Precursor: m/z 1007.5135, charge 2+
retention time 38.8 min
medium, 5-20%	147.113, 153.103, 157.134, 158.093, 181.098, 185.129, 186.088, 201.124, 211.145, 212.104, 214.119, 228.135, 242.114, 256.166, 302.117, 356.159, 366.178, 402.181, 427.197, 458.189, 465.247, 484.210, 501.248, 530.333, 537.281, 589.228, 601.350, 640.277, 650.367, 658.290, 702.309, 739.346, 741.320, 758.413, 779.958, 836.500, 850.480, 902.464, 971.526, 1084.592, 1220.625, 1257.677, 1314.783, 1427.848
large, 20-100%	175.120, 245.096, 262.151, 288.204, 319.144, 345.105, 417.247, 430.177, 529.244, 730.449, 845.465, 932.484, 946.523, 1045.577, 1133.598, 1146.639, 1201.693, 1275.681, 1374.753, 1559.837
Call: (pyro)-QVPM(ox)GQVETVTDSLIELR
ID confidence: very high
Also possible: none in contention
Modifications: cyclisation to pyroglutamate on the N-terminus and oxidation on M4
Explained intensity: 46%
Source protein: Putative Quinol-cytochrome c reductase, FeS subunit, modulated with PRC-barrel (Modular protein) (NITMOv2_0734, A0A0K2G8A8)
Precursor neutral mass: 2013.012 Da
Order taken from the database: Q1-V2, P3-M4, G5-Q6, T9-V10, T11-D12, S13-L14
Identified fragments: 430.177 = internal PM(ox)GQ | 1275.681 = y11 | 175.120 = y1 | 946.523 = y8 | 288.204 = y2 | 730.449 = y6 | 1146.639 = y10 | 1374.753 = y12 | 417.247 = y3 | 529.244 = internal PM(ox)GQV | 1559.837 = y14 | 302.117 = internal PM(ox)G | 658.290 = internal PM(ox)GQVE | 739.346 = b7 | 640.277 = b6 | 1257.677 = y11-H2O | 158.093 = y1-NH3 | 530.333 = y4 | 902.464 = y16^2+

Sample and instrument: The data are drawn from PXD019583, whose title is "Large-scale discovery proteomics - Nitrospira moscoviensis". In terms of species, the sample is from Nitrospira moscoviensis. Sample conditions: strain: M-1; genome: NZ_CP011801.1; material: cells; medium: NOB mineral salts medium with nitrite; setting: membrane bioreactor, steady state; extract: membrane protein fraction (DDM solubilised). The proteins had been digested by trypsin. Analysis was carried out on Q Exactive.